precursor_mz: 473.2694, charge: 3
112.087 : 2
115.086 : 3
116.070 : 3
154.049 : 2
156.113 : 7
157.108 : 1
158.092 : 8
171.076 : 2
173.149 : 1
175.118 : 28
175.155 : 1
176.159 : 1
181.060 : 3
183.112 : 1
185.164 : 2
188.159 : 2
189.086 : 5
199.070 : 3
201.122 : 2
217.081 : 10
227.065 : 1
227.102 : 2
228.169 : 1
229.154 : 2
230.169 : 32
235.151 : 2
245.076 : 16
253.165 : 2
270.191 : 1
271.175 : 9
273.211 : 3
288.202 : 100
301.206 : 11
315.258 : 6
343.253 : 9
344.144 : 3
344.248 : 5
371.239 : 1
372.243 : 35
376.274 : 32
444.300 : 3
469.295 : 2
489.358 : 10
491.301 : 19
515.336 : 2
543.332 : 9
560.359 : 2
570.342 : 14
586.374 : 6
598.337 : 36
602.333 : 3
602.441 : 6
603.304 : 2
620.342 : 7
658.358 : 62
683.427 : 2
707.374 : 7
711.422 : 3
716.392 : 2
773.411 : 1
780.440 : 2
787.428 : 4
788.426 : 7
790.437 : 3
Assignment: [+229.1629]-AAPELSEDK[+229.1629]
Probability: 99%
PTMs: a TMT 6/10/11-plex tag on the N-terminus and a TMT 6/10/11-plex tag on K9 | Precursor mass error: -0.2 ppm | Matched intensity: 37% | Backbone bonds with an ion: 8 of 8 | Observed mass: 1416.786 Da | Order taken from the database: none
Assigned peaks: 598.337 (b4), 372.243 (b2), 230.169 (whole tag), 376.274 (y1), 491.301 (y2), 570.342 (a4), 301.206 (b1), 707.374 (y4), 620.342 (y3), 344.248 (a2), 273.211 (a1), 602.333 (y3-H2O), 711.422 (b5), 469.295 (b3), 683.427 (a5), 780.440 (b6-H2O)

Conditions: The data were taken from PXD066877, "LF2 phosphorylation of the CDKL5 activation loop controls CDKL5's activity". Taxon: Chlamydomonas reinhardtii. Conditions of this sample: method: TMT 6-plex, Q Exactive Plus. Peptides were produced with trypsin as the protease. Fragmentation was done with HCD.